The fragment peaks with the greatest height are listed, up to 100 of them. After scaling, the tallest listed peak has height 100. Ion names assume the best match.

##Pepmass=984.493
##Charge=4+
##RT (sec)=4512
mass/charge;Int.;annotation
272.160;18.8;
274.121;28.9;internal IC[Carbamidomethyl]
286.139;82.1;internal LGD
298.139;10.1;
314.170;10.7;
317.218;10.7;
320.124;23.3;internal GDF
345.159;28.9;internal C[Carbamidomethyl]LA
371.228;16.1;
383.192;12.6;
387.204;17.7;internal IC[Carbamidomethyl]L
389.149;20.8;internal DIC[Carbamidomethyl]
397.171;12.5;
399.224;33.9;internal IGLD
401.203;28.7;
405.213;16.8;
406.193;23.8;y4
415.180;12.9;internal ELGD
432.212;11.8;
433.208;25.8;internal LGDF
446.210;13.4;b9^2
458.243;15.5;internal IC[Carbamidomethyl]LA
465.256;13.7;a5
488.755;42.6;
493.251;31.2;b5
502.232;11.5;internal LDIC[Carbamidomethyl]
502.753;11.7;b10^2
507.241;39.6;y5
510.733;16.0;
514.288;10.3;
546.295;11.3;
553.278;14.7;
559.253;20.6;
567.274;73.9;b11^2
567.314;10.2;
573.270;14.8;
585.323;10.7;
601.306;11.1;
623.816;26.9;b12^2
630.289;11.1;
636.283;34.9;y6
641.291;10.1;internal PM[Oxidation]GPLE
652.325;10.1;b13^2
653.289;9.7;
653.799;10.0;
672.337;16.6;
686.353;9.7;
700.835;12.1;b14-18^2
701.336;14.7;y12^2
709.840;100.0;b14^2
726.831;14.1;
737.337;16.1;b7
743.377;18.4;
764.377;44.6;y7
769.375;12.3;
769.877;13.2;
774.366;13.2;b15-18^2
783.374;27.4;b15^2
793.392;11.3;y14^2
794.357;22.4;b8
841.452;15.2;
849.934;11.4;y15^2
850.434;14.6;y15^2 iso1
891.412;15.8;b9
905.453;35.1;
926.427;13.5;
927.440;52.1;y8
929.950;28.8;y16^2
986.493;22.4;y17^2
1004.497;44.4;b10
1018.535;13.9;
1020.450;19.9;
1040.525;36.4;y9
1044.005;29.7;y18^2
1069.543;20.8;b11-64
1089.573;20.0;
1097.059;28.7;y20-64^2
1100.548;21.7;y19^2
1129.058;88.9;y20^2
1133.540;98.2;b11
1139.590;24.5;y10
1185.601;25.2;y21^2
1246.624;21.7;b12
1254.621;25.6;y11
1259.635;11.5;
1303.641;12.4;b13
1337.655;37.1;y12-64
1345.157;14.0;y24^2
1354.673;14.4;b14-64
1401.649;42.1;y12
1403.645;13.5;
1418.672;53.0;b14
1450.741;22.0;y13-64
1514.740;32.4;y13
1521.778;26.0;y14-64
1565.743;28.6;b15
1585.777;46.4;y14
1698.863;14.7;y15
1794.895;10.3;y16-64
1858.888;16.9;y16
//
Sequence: LGANHPM[Oxidation]GPLELGDFIGLDIC[Carbamidomethyl]LAIM[Oxidation]DVLYKETGDSK (confidence 0.99)
PTMs: oxidation on M7, carbamidomethylation on C21 and oxidation on M25; Theoretical neutral mass: 3933.9202 Da; Explained intensity: 76%; Neutral mass: 3933.943 Da; Stretches of unproven order: L1-H5, P6-M7, G33-K36

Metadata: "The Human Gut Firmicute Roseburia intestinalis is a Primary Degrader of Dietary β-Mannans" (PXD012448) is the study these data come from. Sample source (organism): Roseburia intestinalis L1-82. Recorded for this sample: strain: L1-82; genome: PRJNA30005; medium: YCFA with 0.5% glucose; time: mid-exponential phase. Enzyme used for proteolysis: trypsin. Instrument = Q Exactive; fragmentation = HCD.